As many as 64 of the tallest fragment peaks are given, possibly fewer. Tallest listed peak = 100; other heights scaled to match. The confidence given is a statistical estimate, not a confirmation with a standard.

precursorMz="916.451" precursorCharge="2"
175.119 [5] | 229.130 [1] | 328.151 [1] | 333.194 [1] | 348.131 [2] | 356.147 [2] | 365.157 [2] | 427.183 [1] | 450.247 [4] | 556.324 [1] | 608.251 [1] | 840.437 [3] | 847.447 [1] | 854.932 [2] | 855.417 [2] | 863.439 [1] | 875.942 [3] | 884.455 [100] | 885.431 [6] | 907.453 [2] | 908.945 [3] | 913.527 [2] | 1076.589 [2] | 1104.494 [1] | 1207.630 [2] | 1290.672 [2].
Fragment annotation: y(1) +R = 175.119, y(8) = 913.527, y(9) +Y = 1076.589, y(10) +M = 1207.630, b(3) +RGE[+21.9819] = 365.157, y(2)-NH3 = 229.130, y(11)-CH4SO = 1290.672, b(3)-NH3 = 348.131, b(5)-NH3 = 608.251, precursor-CH4SO 2+ = 884.455, precursor-H2O 2+ = 907.453
Possible sequences:
1) RGEIM[+15.9949]MYANQQLLAR with a sodium ion in place of a proton (+21.982 Da) (unlocalised), probability 0.40
2) something unlisted, probability 0.60
Measured neutral mass: 1830.887 Da

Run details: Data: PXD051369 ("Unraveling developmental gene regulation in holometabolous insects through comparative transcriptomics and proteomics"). The sample was prepared from Bombyx mori. Sample conditions: material: whole animal; time: pupa, day 3 post-pupation; stage: pupa. Digested with trypsin. Which instrument and fragmentation? Orbitrap Exploris 480 and HCD.